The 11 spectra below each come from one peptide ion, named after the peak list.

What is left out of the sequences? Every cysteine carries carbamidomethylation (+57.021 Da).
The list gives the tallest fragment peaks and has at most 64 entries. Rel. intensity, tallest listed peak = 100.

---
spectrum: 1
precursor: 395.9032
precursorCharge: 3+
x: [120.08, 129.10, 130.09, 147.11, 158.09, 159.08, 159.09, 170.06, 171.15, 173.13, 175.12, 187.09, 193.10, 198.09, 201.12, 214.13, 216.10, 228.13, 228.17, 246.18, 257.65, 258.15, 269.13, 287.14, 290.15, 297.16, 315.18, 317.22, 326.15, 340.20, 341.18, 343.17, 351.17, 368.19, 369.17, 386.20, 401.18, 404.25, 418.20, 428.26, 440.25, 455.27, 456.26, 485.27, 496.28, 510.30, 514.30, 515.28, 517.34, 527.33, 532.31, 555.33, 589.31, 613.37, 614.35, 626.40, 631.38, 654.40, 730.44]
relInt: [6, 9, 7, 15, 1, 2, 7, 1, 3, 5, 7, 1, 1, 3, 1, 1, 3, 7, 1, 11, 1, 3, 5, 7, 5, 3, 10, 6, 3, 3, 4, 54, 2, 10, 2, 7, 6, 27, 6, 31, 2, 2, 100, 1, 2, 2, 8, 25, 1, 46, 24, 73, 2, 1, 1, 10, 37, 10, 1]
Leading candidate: RGELVVQSAVK (prob. 99%)
Explained intensity: 86%; Bonds covered: 9 of 10; Protein: Ecdysteroid-phosphate phosphatase (LOC113498900, A0A7E5W3N1); Species: Trichoplusia ni; Neutral mass: 1184.688 Da; Residues the ladder does not order: R1-G2
Assignments: 129.10 [y1-H2O+], 130.09 [y1-NH3+], 147.11 [y1+], 159.08 [internal SA], 198.09 [internal QS-H2O], 214.13 [b2+], 216.10 [internal QS], 228.13 [internal VQ], 228.17 [y2-H2O+], 246.18 [y2+], 257.65 [y5-H2O++], 258.15 [y5-NH3++], 269.13 [internal QSA-H2O], 287.14 [internal QSA], 315.18 [a3+], 317.22 [y3+], 326.15 [b3-NH3+], 343.17 [b3+], 386.20 [internal VQSA], 404.25 [y4+], 428.26 [a4+], 456.26 [b4+], 514.30 [y5-H2O+], 515.28 [y5-NH3+], 527.33 [a5+], 532.31 [y5+], 555.33 [b5+], 613.37 [y6-H2O+], 614.35 [y6-NH3+], 626.40 [a6+], 631.38 [y6+], 654.40 [b6+], 730.44 [y7+]

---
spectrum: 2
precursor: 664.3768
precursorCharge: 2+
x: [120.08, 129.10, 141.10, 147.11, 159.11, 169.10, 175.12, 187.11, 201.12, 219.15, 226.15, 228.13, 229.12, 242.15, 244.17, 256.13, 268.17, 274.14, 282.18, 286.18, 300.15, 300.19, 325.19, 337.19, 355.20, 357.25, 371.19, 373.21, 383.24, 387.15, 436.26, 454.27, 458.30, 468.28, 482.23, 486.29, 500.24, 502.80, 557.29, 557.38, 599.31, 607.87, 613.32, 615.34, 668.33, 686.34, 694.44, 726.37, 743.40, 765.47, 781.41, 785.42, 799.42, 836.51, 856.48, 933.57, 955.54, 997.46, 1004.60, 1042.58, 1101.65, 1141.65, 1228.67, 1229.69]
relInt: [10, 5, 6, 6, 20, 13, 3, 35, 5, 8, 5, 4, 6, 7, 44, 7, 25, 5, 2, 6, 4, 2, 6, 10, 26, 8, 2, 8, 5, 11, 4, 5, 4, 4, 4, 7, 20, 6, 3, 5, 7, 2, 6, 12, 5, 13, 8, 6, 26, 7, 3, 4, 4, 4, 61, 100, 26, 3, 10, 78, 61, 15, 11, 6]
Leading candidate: VSVSVIQEEIPK (prob. 99%)
Explained intensity: 59%; Bonds covered: 10 of 11; Protein: ATPase family protein 2 homolog (LOC113497517, A0A7E5VX36); Species: Trichoplusia ni; Neutral mass: 1326.739 Da; Residues the ladder does not order: V1-S2
Assignments: 129.10 [y1-H2O+], 147.11 [y1+], 159.11 [a2+], 169.10 [b2-H2O+], 187.11 [b2+], 226.15 [y2-H2O+], 242.15 [internal IQ], 244.17 [y2+], 256.13 [internal SVS-H2O], 268.17 [b3-H2O+], 274.14 [internal SVS], 282.18 [internal SVI-H2O], 286.18 [b3+], 300.19 [internal SVI], 355.20 [b4-H2O+], 357.25 [y3+], 371.19 [internal IQE], 373.21 [b4+], 387.15 [internal QEE], 454.27 [b5-H2O+], 468.28 [y4-H2O+], 486.29 [y4+], 500.24 [internal IQEE], 615.34 [y5+], 726.37 [y6-NH3+], 743.40 [y6+], 856.48 [y7+], 955.54 [y8+], 1042.58 [y9+], 1141.65 [y10+]

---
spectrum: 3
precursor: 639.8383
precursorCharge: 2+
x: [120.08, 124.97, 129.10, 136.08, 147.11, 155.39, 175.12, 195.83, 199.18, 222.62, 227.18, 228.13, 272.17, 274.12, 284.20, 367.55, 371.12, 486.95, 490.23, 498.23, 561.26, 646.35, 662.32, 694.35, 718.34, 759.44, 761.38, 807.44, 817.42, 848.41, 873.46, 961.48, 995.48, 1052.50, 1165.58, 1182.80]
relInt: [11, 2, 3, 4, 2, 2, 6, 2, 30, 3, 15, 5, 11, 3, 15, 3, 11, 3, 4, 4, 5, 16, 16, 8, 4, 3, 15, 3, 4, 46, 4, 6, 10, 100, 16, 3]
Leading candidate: ILGFSVTAAEDR (prob. 99%)
Explained intensity: 72%; Bonds covered: 9 of 11; Neutral mass: 1277.662 Da; Residues the ladder does not order: A9-D11
Assignments: 120.08 [F immonium], 175.12 [y1+], 199.18 [a2+], 227.18 [b2+], 284.20 [b3+], 490.23 [y4+], 561.26 [y5+], 662.32 [y6+], 761.38 [y7+], 848.41 [y8+], 995.48 [y9+], 1052.50 [y10+], 1165.58 [y11+]

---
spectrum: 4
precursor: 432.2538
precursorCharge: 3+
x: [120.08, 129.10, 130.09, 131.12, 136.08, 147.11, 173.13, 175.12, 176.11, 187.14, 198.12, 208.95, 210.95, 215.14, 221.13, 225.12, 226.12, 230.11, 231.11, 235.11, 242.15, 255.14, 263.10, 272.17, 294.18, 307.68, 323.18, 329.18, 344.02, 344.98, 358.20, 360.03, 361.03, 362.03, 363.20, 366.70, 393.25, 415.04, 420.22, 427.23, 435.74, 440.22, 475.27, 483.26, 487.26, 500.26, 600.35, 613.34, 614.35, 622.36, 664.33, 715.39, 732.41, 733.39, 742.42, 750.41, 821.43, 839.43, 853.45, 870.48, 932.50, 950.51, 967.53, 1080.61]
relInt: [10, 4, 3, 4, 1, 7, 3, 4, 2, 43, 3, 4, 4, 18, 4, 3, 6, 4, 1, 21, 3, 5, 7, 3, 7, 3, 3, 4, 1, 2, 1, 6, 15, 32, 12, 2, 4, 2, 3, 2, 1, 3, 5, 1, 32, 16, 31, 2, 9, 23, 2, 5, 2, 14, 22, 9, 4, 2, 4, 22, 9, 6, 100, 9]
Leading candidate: TLIPQTRPPGSK (prob. 90%)
Explained intensity: 45%; Bonds covered: 5 of 11; Protein: Condensin complex subunit 2 (LOC113498139, A0A7E5VZX5); Species: Trichoplusia ni; Neutral mass: 1293.740 Da; Residues the ladder does not order: T1-L2, T6-S11
Assignments: 129.10 [y1-H2O+], 130.09 [y1-NH3+], 147.11 [y1+], 187.14 [a2+], 198.12 [internal PQ-CO], 215.14 [b2+], 226.12 [internal PQ], 230.11 [internal QT], 323.18 [y9+++], 363.20 [y7-NH3++], 427.23 [y8-NH3++], 435.74 [y8++], 475.27 [y9-H2O++], 742.42 [y7+], 853.45 [y8-NH3+], 870.48 [y8+], 950.51 [y9-NH3+], 967.53 [y9+], 1080.61 [y10+]

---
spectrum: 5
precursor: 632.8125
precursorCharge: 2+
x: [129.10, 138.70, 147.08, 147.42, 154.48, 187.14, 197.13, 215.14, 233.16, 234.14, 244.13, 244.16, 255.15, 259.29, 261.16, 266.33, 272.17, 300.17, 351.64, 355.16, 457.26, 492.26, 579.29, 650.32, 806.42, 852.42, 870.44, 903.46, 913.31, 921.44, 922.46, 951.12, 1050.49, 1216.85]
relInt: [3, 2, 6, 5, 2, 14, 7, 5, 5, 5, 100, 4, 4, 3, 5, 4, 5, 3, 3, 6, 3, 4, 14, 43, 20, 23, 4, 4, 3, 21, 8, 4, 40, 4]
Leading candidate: LTEDGVASGYPR (prob. 99%)
Explained intensity: 46%; Bonds covered: 7 of 11; Neutral mass: 1263.610 Da; Residues the ladder does not order: L1-T2, G5-V6, G9-Y10, P11-R12
Assignments: 187.14 [a2+], 197.13 [b2-H2O+], 215.14 [b2+], 255.15 [y2-NH3+], 272.17 [y2+], 492.26 [y4+], 579.29 [y5+], 650.32 [y6+], 806.42 [y8+], 921.44 [y9+], 1050.49 [y10+]

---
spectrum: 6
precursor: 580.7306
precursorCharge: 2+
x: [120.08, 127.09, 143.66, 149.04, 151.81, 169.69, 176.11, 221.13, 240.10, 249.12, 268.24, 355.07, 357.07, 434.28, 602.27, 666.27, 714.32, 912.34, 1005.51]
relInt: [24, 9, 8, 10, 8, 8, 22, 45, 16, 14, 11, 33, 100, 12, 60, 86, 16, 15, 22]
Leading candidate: FTMDPSM[Oxidation]CR (prob. 90%)
Explained intensity: 47%; Bonds covered: 2 of 8; Protein: Valine--tRNA ligase (LOC113491923, A0A7E5V9I1); Species: Trichoplusia ni; Neutral mass: 1159.447 Da; Residues the ladder does not order: F1-T2, M3-D4, P5-R9
Assignments: 120.08 [F immonium], 221.13 [a2+], 249.12 [b2+], 602.27 [y5-CH4SO+], 666.27 [y5+], 912.34 [y7+]

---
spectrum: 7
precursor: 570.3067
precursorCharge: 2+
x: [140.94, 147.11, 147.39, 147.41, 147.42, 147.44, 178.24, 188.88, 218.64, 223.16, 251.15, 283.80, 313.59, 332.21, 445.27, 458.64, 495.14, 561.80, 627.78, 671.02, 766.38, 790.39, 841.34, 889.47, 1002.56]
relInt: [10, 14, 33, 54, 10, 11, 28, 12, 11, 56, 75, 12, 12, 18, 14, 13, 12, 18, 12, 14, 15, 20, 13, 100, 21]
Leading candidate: HLVETDANLK (prob. 99%)
Explained intensity: 55%; Bonds covered: 6 of 9; Protein: Histone PARylation factor 1 (LOC113508537, A0A7E5X2L5); Species: Trichoplusia ni; Neutral mass: 1138.599 Da; Residues the ladder does not order: E4-D6, N8-L9
Assignments: 147.11 [y1+], 223.16 [a2+], 251.15 [b2+], 332.21 [b3-H2O+], 445.27 [y4+], 766.38 [b7+], 790.39 [y7+], 889.47 [y8+], 1002.56 [y9+]

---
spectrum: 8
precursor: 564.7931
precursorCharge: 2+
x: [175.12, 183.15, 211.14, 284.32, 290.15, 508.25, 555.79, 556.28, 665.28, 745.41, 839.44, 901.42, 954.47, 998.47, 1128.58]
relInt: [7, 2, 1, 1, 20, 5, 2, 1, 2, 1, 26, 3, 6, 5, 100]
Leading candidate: LPPRPYDDR (prob. 99%)
Explained intensity: 99%; Bonds covered: 5 of 8; Protein: Serine/arginine-rich splicing factor 7 isoform X1 (LOC118265454, A0A9R0CZ01); Species: Spodoptera frugiperda; Neutral mass: 1127.572 Da; Residues the ladder does not order: P3-R4, P5-D7
Assignments: 175.12 [y1+], 183.15 [a2+], 211.14 [b2+], 290.15 [y2+], 508.25 [y8++], 555.79 [p-H2O++], 556.28 [p-NH3++], 665.28 [y5+], 839.44 [b7+], 901.42 [y7-NH3+], 954.47 [b8+], 998.47 [y8-NH3+], 1128.58 [p+]

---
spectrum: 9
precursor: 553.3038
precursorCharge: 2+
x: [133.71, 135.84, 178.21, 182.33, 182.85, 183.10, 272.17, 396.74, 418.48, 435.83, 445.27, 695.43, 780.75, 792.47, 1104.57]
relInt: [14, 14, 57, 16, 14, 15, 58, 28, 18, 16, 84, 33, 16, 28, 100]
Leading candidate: [Acetyl]-SSPPPTKPPR (prob. 90%)
Explained intensity: 45%; Bonds covered: 4 of 9; Neutral mass: 1104.593 Da; Residues the ladder does not order: S1-S2, P5-P8, P9-R10
Assignments: 272.17 [y2+], 396.74 [y7++], 445.27 [y8++], 695.43 [y6+], 792.47 [y7+]

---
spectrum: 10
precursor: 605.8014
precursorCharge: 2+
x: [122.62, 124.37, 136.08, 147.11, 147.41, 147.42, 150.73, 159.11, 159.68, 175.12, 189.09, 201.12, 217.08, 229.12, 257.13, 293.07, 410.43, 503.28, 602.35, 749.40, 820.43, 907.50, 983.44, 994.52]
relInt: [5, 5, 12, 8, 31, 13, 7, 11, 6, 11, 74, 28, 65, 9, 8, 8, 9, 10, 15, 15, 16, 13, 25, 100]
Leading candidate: SESSAFVNIEK (prob. 99%)
Explained intensity: 57%; Bonds covered: 5 of 10; Protein: TATA element modulatory factor (LOC113498367, A0A7E5W0R4); Species: Trichoplusia ni; Neutral mass: 1209.588 Da; Residues the ladder does not order: S1-E2, S4-F6, N8-E10
Assignments: 147.11 [y1+], 189.09 [a2+], 217.08 [b2+], 503.28 [y4+], 602.35 [y5+], 907.50 [y8+], 994.52 [y9+]

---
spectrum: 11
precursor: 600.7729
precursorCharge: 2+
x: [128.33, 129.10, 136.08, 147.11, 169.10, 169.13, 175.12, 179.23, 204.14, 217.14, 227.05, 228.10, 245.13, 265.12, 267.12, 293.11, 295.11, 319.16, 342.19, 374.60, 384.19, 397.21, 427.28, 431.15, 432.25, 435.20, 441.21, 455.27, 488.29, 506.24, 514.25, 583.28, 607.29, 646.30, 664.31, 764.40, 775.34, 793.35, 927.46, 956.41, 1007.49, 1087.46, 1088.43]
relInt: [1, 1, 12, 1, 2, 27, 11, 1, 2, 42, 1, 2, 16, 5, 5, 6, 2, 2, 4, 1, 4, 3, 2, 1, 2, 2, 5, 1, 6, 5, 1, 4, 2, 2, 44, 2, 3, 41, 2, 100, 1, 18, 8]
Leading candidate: IMYEGTAMER (prob. 99%)
Explained intensity: 79%; Bonds covered: 8 of 9; Protein: Cytochrome c oxidase assembly protein COX20, mitochondrial (LOC113497336, A0A7E5VWJ7); Species: Trichoplusia ni; Neutral mass: 1199.531 Da; Residues the ladder does not order: M8-E9
Assignments: 136.08 [Y immonium], 175.12 [y1+], 217.14 [a2+], 245.13 [b2+], 265.12 [internal YE-CO], 267.12 [internal MY-CO], 293.11 [internal YE], 295.11 [internal MY], 435.20 [y3+], 506.24 [y4+], 607.29 [y5+], 646.30 [y6-H2O+], 664.31 [y6+], 775.34 [y7-H2O+], 793.35 [y7+], 956.41 [y8+], 1087.46 [y9+]

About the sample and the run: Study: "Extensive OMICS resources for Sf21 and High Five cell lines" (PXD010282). Organisms in this study: Spodoptera frugiperda and Trichoplusia ni. Peptides were produced with trypsin as the protease. Multiply charged fragments may be listed at their singly charged m/z, since the data were charge-deconvoluted.